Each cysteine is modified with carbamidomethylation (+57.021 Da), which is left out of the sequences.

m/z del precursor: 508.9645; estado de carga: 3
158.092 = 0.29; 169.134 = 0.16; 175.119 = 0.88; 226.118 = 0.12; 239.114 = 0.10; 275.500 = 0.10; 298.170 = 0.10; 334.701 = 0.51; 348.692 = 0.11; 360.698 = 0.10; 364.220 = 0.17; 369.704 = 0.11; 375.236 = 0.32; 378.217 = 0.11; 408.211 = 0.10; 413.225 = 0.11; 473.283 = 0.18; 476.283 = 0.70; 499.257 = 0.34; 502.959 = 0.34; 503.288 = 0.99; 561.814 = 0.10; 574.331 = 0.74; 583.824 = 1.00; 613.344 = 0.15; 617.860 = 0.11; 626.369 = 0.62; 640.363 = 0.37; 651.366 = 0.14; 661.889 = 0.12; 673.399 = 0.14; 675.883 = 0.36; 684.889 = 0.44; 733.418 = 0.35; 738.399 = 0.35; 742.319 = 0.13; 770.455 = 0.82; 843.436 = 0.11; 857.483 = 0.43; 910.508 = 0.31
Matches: {"RQQVRSPVTNIAR": 0.99}
PTMs: none
Error: +4.7 ppm
Share of listed intensity explained: 71%
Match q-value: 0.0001
Protein match: AP-2 complex subunit mu (Ap2m1, P84091)
Organism: Mus musculus
Neutral mass: 1523.872 Da
Order not shown by the fragments: V4-R5
Assigned peaks:
  158.092 y1-NH3
  175.119 y1
  334.701 b5++
  369.704 b6-NH3++
  378.217 b6++
  413.225 b3
  473.283 y4
  476.283 b8++
  502.959 precursor-H2O+++
  503.288 precursor-NH3+++
  574.331 y5
  583.824 b10++
  640.363 b11++
  651.366 b5-NH3
  673.399 y6
  675.883 b12++
  684.889 y12++
  738.399 b6-NH3
  770.455 y7
  857.483 y8

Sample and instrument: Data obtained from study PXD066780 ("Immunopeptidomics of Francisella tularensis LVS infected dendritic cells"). The study identifies MHC class II peptides from Francisella tularensis presented by mouse bone marrow-derived dendritic cells infected with the LVS strain or its dsbA deletion mutant, with lipopolysaccharide-stimulated uninfected cells as controls. It also compares the proteomes of in vitro cultured LVS and LVS dsbA mutant bacteria by label-free quantitation. Proteolytic digestion was not part of the sample preparation. Instrument for these spectra: Q Exactive.